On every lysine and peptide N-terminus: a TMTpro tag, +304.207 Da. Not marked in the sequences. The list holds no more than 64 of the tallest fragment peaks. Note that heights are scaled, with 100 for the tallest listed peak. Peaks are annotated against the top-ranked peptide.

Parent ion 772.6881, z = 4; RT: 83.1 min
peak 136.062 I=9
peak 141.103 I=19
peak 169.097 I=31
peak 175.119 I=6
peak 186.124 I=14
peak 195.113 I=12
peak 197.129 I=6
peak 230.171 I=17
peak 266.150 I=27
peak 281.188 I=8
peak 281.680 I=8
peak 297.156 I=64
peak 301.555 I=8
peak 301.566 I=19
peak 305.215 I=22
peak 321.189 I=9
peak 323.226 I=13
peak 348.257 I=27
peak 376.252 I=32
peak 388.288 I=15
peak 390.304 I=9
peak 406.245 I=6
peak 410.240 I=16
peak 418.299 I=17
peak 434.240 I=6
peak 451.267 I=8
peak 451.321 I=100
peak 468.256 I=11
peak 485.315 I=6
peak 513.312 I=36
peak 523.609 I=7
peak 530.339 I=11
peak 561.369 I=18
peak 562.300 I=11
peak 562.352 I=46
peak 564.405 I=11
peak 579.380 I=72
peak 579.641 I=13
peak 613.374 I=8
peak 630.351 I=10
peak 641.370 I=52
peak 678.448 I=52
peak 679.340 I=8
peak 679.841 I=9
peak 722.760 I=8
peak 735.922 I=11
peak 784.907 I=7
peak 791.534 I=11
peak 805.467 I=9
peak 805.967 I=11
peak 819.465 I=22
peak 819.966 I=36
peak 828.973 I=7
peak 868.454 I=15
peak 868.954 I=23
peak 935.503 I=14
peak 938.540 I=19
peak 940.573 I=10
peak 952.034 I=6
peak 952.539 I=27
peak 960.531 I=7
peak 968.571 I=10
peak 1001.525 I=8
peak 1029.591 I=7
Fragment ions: 451.321: y1+ +K, 579.380: y2+ +Q, 678.448: y3+ +V, 791.534: y4+ +L, 376.252: b1+ +A, 513.312: b2+ +H, 641.370: b3+ +Q, 321.189: b3++, 679.340: b9++, 868.454: b13++, 561.369: y2-H2O+, 562.352: y2-NH3+, 281.680: y2-NH3++, 935.503: b6-H3PO4+, 468.256: b6-H3PO4++, 630.351: b9-H3PO4++, 819.465: b13-H3PO4++, 952.034: b16-H3PO4++, 348.257: a1+, 485.315: a2+, 613.374: a3+, 141.103: int PA-CO, 169.097: int PA, 195.113: int PP, 266.150: int PAP, 297.156: int PAQ, 410.240: int PAQL, 434.240: int PAPPA, 562.300: int PPAPAQ, 305.215: intact tag, 679.841: b9++ isotope, 819.966: b13-H3PO4++ isotope, 868.954: b13++ isotope
Best candidate: AHQPQS[Phospho]PARPIPAPPAPAQLVQK
Assignment confidence: firm
Modified residues: phosphorylation on S6 | Formula: C124[13C]14H226N35[15N]4O38P | Calculated monoisotopic mass: 3086.7040 Da | Mass error: +6.3 ppm | Cleavages seen: 9 of 22 | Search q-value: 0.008 | Source protein: Necdin (Ndn, P25233) | Protein positions: 83-105 | Species: Mus musculus | Neutral mass: 3086.723 Da | Order not shown by the fragments: P4-R9, P10-A13, P14-Q19

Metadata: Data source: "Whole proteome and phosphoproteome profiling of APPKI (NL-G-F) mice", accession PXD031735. Taxonomy: Mus musculus. The sample: material: brain. The digest was prepared with trypsin. MS instrument: Q Exactive HF | fragmentation: HCD.